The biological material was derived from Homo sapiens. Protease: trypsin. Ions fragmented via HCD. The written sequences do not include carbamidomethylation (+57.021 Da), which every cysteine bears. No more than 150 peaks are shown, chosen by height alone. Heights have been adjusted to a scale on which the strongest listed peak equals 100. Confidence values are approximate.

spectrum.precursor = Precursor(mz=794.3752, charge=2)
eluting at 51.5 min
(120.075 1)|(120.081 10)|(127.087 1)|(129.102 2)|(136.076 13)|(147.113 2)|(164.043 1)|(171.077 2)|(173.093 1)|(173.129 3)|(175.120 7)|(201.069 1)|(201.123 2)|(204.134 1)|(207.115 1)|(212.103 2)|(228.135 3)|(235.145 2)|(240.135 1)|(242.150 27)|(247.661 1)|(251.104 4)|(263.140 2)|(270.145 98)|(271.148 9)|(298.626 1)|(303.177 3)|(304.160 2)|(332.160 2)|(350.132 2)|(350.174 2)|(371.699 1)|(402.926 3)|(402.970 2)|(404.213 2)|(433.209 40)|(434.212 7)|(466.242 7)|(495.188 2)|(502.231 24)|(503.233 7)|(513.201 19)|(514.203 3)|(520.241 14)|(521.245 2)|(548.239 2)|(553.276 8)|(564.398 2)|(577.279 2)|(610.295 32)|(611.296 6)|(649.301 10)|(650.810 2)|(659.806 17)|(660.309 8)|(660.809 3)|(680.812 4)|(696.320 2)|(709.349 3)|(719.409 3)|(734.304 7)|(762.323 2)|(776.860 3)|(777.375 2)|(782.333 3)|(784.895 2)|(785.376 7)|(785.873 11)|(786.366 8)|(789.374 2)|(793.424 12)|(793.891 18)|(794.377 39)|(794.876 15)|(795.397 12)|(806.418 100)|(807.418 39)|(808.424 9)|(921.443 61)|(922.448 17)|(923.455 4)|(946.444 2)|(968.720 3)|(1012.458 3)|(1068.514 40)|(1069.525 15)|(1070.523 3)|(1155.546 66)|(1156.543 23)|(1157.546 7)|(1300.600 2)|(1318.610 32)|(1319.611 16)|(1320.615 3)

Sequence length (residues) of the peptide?
The peptide has 14 residues.

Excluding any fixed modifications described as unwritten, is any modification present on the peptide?
Yes. The peptide carries the following: acetylation on the N-terminus.

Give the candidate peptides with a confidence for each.
(ac)-GAVYSFDPVGSYQR
Estimated probability: 0.99

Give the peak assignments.
806.418	y(7)
270.145	b(3)
1155.546	y(10)
921.443	y(8)
1068.514	y(9)
433.209	b(4)
794.377	precursor²⁺
807.418	y(7)+i
610.295	y(5)
1318.610	y(11)
242.150	a(3)
502.231	b(5)-H2O
1156.543	y(10)+i
513.201	internal-YSFD
922.448	y(8)+i
659.806	y(11)²⁺
1319.611	y(11)+i
1069.525	y(9)+i
794.876	precursor²⁺+i
520.241	b(5)
136.076	immonium Y
785.873	precursor-H2O²⁺+i
120.081	immonium F
649.301	b(6)-H2O
808.424	y(7)+2i
271.148	b(3)+i
553.276	y(4)
660.309	y(11)²⁺+i
785.376	precursor-H2O²⁺
466.242	y(3)
434.212	b(4)+i
503.233	b(5)-H2O+i
175.120	y(1)
1157.546	y(10)+2i
611.296	y(5)+i
251.104	internal-YS
923.455	y(8)+2i
1320.615	y(11)+2i
303.177	y(2)
1070.523	y(9)+2i
660.809	y(11)²⁺+2i
782.333	b(7)
709.349	y(12)²⁺
514.203	internal-YSFD+i
1300.600	y(11)-H2O
235.145	internal-VY-CO
171.077	b(2)
350.174	internal-VYS
332.160	internal-VYS-H2O
263.140	internal-VY
521.245	b(5)+i

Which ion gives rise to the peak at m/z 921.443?
m/z 921.443 = y(8); the last 8 residues (DPVGSYQR), charge 1+.

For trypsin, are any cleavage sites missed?
Zero missed sites.

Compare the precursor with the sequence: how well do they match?
theoretical_mz=794.3755; error=-0.4 ppm.